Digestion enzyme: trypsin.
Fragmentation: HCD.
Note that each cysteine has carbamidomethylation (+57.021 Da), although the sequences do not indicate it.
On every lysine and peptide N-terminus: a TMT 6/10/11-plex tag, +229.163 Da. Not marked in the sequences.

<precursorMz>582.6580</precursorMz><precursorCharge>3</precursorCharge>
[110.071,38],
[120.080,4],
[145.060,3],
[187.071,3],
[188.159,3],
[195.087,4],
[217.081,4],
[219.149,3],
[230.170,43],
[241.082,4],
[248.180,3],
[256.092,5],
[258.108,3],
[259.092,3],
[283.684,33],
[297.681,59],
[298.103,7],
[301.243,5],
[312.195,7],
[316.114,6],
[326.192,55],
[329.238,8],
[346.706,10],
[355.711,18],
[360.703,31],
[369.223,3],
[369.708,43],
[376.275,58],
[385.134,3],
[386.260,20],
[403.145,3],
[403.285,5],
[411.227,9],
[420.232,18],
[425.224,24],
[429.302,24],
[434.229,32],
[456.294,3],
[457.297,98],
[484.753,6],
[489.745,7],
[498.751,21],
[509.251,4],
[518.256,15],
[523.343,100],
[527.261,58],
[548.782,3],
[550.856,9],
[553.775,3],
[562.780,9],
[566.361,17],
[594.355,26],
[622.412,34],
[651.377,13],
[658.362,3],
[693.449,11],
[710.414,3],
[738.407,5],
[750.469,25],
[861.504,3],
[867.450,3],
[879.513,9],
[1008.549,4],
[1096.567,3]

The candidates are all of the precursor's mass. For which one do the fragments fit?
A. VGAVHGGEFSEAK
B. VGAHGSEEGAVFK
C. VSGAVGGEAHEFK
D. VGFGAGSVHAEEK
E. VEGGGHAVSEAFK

Answer: B (VGAHGSEEGAVFK).

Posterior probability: 0.99
Peak labels: {"Imm-H": 110.07, "Imm-F": 120.08, "internal GS": 145.06, "internal EG": 187.07, "internal HG": 195.09, "internal SE": 217.08, "cleaved tag": 230.17, "internal EE-H2O": 241.08, "internal EGA": 258.11, "internal EE": 259.09, "b4 2+": 297.68, "internal EEG-H2O": 298.10, "a1": 301.24, "internal EEG": 316.11, "b5 2+": 326.19, "b1": 329.24, "b6-H2O 2+": 360.70, "b6 2+": 369.71, "y1": 376.28, "b2": 386.26, "internal GSEE": 403.15, "b7-H2O 2+": 425.22, "a3": 429.30, "b7 2+": 434.23, "b3": 457.30, "b8-H2O 2+": 489.75, "b8 2+": 498.75, "b9-H2O 2+": 518.26, "y2": 523.34, "b9 2+": 527.26, "b10-H2O 2+": 553.78, "b10 2+": 562.78, "a4": 566.36, "b4": 594.36, "y3": 622.41, "b5": 651.38, "y4": 693.45, "a6": 710.41, "b6": 738.41, "y5": 750.47, "y6-H2O": 861.50, "b7": 867.45, "y6": 879.51, "y7": 1008.55}